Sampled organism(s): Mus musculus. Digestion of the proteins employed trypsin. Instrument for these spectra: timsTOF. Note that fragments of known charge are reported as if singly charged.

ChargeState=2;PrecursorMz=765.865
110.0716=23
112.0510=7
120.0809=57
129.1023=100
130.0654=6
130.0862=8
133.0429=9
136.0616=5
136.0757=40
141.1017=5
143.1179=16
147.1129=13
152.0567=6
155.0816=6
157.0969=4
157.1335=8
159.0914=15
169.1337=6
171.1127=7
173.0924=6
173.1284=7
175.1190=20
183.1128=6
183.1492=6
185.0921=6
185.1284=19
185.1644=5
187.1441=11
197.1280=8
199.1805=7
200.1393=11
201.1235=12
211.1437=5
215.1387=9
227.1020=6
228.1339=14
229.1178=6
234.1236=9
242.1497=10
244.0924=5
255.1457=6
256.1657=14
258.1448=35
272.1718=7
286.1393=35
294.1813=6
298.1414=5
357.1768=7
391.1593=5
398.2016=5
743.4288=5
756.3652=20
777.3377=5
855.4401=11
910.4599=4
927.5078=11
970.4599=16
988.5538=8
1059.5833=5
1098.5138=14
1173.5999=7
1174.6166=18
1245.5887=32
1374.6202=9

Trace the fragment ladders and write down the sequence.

The precursor ion at m/z 765.865 carries charge 2+, so its neutral mass is 1529.715 Da.

y ions read from the C-terminal end; the starting point is water plus a proton (19.018):
y1 175.1190: +156.1012 = R
y2 272.1718: +97.0528 = P
y? 756.3652: +484.1934 = unidentified residues
y? 855.4401: +99.0749 = V
y? 970.4599: +115.0198 = D
y? 1098.5138: +128.0539 = Q
y? 1245.5887: +147.0749 = F
y? 1374.6202: +129.0315 = E
From the last y ion to the intact peptide (MH+): 156.10 = V with the terminal +57.02

b ladder (N-terminus first), start = proton (1.007):
b1 157.0969: +156.0896 = V with the terminal +57.02
b2 286.1393: +129.0424 = E

Combined: [Carbamidomethyl]-VEFQDV[gap 484.1934]PR. These steps give only the mass of each gap.

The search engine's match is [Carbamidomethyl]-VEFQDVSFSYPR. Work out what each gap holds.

484.1934 Da is SFSY, whose residues add up to 484.196.
Peptide mass: 1529.715 Da (calculated).

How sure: highly likely
Fragment annotation: 120.0809 = imm(F), 129.1023 = a1, 136.0757 = imm(Y), 157.0969 = b1, 175.1190 = y1, 244.0924 = int QD, 255.1457 = y2-NH3, 258.1448 = a2, 272.1718 = y2, 286.1393 = b2, 391.1593 = int FQD, 756.3652 = y6, 855.4401 = y7, 970.4599 = y8, 1098.5138 = y9, 1245.5887 = y10, 1374.6202 = y11